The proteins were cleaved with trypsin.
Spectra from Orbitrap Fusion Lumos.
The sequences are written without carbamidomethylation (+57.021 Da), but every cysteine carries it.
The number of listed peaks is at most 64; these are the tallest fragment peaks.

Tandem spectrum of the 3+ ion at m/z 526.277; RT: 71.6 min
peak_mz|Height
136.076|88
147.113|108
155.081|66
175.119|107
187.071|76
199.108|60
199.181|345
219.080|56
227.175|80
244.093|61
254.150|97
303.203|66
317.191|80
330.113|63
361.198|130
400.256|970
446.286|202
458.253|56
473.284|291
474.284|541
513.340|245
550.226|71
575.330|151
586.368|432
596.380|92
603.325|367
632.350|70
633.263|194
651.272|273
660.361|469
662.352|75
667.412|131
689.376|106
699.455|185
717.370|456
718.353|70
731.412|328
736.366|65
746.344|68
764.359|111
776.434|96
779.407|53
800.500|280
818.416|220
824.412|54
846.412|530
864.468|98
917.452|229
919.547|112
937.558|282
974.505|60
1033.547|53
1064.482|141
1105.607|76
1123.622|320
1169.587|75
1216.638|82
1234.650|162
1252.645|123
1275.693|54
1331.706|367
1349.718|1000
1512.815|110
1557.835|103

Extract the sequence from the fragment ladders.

For the precursor at m/z 526.277 in charge state 3+, the neutral mass is 1575.809 Da.

We read the y series from the C-terminus, starting from water plus a proton (19.018):
y1 147.113: +128.095 = K
y? 303.203: +156.090 = a gap (could be R, or G + V, in either order)
y? 400.256: +97.053 = P
y? 513.340: +113.084 = L/I
y? 731.412: +218.072 = a gap (could be A + M(+15.99), or M + S, in either order)
y? 974.505: +243.093 = a gap (could be D + Q, or E + N, or G + W, in either order)
y? 1216.638: +242.133 = a gap (could be E + L/I, or K + N, in either order)
Remaining mass between the last y ion and MH+: 360.18 = a gap (residues unknown)

From a start of one proton (1.007), the b ions read from the N-terminal end:
b? 361.198: +360.191 = a gap (residues unknown)
b? 474.284: +113.086 = L/I
b? 603.325: +129.041 = E
b? 717.370: +114.045 = possibly N, or G + G
b? 846.412: +129.042 = E
b? 917.452: +71.040 = A
b? 1064.482: +147.030 = M(+15.99)

Sequence with mass gaps: <360.191>LE<114.045>EAM[+15.9949]LP<156.090>K. Each L may be isoleucine.

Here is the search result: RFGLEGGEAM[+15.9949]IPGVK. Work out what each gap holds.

360.191 Da is RFG, whose residues add up to 360.191.
114.045 Da is GG, whose residues add up to 114.043.
156.090 Da is GV, whose residues add up to 156.090.
Whole peptide: calculated 1575.808 Da, measured 1575.809.

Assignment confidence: high, 99%
Fragment annotation: 400.256 -> y4, 474.284 -> b4, 846.412 -> b8, 717.370 -> b7, 603.325 -> b5, 731.412 -> y7, 513.340 -> y5, 917.452 -> b9, 818.416 -> a8, 446.286 -> a4, 575.330 -> a5, 1064.482 -> b10, 667.412 -> y7-CH4SO, 361.198 -> b3, 147.113 -> y1, 689.376 -> a7, 254.150 -> int(PGV), 596.380 -> y6-CH4SO, 1216.638 -> y12, 303.203 -> y3, 244.093 -> int(EGG), 974.505 -> y10
Another precursor seems to contribute: LLPEGEHTILGVAAR (3+), giving 175.119 -> y1, 227.175 -> b2, 317.191 -> y3, 473.284 -> y5, 586.368 -> y6, 699.455 -> y7, 800.500 -> y8, 937.558 -> y9, 1123.622 -> y11, 1349.718 -> y13